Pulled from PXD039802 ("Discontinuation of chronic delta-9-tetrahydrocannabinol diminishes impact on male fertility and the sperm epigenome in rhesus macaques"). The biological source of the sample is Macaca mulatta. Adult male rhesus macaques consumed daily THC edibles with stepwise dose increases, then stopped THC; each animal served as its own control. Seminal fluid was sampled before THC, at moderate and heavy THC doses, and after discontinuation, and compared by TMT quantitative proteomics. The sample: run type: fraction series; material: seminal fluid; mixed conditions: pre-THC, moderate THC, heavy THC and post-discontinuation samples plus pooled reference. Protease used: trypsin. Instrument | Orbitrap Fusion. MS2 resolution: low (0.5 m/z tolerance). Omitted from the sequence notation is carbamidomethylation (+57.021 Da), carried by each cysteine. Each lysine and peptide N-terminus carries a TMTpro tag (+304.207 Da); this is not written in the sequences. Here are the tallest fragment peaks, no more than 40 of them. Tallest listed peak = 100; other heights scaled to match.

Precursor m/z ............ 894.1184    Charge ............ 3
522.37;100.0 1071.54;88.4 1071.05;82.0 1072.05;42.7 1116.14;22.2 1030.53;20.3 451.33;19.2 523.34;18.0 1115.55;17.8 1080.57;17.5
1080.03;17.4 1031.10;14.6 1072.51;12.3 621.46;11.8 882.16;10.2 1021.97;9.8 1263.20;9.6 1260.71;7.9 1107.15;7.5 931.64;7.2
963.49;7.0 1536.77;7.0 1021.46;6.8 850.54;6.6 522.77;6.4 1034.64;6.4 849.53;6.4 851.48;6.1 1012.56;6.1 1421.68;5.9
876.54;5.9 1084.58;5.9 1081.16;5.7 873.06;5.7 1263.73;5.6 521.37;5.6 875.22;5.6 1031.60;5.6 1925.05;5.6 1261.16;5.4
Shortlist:
1. GIGMWNANCLDYSGDTVAK | 0.90
Modifications: only the fixed ones | Molecular formula: C104[13C]14H184N26[15N]4O36S2 | Calculated mass: 2679.3282 Da | Bonds covered: 8 of 18 | Neutral mass: 2679.333 Da | Residues whose order the peaks leave open: G1-W5, N8-L10, Y12-T16
Marked peaks:
m/z 522.37: y2
m/z 1071.05: b17-H2O(2+)
m/z 1030.53: b16(2+)
m/z 451.33: y1
m/z 1115.55: b18(2+)
m/z 1080.03: b17(2+)
m/z 621.46: y3
m/z 963.49: b6
m/z 1536.77: b11
m/z 1021.46: b16-H2O(2+)
m/z 1034.64: b7
m/z 849.53: b5
m/z 1421.68: b10
m/z 876.54: y6-H2O